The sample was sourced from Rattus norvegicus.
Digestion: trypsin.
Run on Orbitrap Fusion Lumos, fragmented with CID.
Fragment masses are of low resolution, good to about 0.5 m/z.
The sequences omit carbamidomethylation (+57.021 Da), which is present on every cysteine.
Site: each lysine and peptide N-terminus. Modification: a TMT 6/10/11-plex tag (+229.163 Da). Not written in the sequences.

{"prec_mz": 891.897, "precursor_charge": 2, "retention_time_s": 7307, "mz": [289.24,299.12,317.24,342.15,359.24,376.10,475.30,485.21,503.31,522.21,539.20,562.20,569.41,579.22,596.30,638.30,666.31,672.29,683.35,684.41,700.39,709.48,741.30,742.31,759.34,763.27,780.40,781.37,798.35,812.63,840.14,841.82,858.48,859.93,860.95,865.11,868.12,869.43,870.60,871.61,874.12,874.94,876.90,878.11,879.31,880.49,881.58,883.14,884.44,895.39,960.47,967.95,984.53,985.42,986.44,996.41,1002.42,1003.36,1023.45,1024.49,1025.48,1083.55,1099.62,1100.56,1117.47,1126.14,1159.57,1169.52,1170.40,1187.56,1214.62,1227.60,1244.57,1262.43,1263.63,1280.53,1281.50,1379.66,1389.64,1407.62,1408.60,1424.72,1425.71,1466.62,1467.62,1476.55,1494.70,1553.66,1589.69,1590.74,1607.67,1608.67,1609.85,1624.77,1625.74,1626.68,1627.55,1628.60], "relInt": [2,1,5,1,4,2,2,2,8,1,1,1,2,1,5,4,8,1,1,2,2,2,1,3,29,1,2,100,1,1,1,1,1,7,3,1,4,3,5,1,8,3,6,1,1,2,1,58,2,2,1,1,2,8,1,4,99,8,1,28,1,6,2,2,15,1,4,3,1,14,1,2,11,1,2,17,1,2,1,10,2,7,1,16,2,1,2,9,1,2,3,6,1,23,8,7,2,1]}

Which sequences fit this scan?
SWYDNEYGYSNR
Chance of being right: 99%
Alternatives: nothing close

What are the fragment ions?
b1 at 317.24, y3-NH3 at 359.24, a2 at 475.30, b2-H2O at 485.21, b2 at 503.31, y5 at 596.30, a3 at 638.30, b3 at 666.31, y6-NH3 at 742.31, y6 at 759.34, b4 at 781.37, p-H2O++ at 883.14, b5 at 895.39, y8-H2O at 984.53, y8-NH3 at 985.42, y8-NH3 M+1 at 986.44, a6 at 996.41, y8 at 1002.42, y8 M+1 at 1003.36, b6 at 1024.49, b6 M+1 at 1025.48, y9 at 1117.47, a7 at 1159.57, b7-H2O at 1169.52, b7-H2O M+1 at 1170.40, b7 at 1187.56, b8 at 1244.57, y10 at 1280.53, y10 M+1 at 1281.50, a9 at 1379.66, b9 at 1407.62, b9 M+1 at 1408.60, y11 at 1466.62, y11 M+1 at 1467.62, b11-H2O at 1590.74, b11 at 1608.67, b11 M+1 at 1609.85

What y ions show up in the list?
y5, y6, y8, y9, y10 and y11.

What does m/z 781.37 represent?
The ion b4 gives the peak at m/z 781.37; it corresponds to the first 4 residues (SWYD), charge 1+.

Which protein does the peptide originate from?
Glyceraldehyde-3-phosphate dehydrogenase (Gapdh, P04797), residues 310 to 321 (shared; other genes: 12).

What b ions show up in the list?
b1, b2, b3, b4, b5, b6, b7, b8, b9 and b11.